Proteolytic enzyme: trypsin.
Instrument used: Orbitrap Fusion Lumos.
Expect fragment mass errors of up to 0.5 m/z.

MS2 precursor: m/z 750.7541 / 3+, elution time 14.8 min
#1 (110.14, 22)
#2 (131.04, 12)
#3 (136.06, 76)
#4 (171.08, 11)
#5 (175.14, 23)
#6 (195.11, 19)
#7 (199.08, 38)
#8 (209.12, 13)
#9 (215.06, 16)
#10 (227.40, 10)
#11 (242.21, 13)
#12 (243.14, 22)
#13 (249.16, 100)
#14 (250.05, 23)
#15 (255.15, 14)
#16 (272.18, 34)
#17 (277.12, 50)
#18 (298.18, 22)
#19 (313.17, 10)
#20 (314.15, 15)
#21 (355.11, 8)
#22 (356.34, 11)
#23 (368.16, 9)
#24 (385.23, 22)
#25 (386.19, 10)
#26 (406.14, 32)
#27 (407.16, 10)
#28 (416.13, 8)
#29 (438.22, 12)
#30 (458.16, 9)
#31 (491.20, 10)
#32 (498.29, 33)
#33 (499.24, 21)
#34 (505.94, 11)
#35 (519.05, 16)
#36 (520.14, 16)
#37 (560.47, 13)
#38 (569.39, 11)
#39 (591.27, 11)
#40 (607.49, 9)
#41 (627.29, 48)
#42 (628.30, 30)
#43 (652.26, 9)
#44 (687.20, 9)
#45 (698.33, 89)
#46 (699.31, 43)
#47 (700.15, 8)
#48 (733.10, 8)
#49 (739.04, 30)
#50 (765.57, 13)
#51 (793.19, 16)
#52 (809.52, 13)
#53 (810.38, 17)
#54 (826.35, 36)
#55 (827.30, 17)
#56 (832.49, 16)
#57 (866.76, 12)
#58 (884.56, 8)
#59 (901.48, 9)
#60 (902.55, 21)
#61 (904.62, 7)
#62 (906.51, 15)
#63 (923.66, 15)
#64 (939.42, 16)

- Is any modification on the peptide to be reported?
  No.

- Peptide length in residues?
  A total of 20 residues.

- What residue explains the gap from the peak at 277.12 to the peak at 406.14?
  The two peaks differ by 129.02; this matches glutamate (E), residue mass 129.04.

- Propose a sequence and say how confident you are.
  LYELLAAHGTLELQAEILPR (very strong, 99%)

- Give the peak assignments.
  110.14: immonium H; 136.06: immonium Y; 175.14: y1; 249.16: a2; 255.15: y2-NH3; 272.18: y2; 277.12: b2; 314.15: y5++; 368.16: y3-NH3; 385.23: y3; 406.14: b3; 407.16: b3 M+1; 491.20: a4; 498.29: y4; 591.27: y10++; 627.29: y5; 698.33: y6; 699.31: y6 M+1; 739.04: y13++; 810.38: y15++; 826.35: y7; 827.30: y7 M+1; 866.76: y16++; 939.42: y8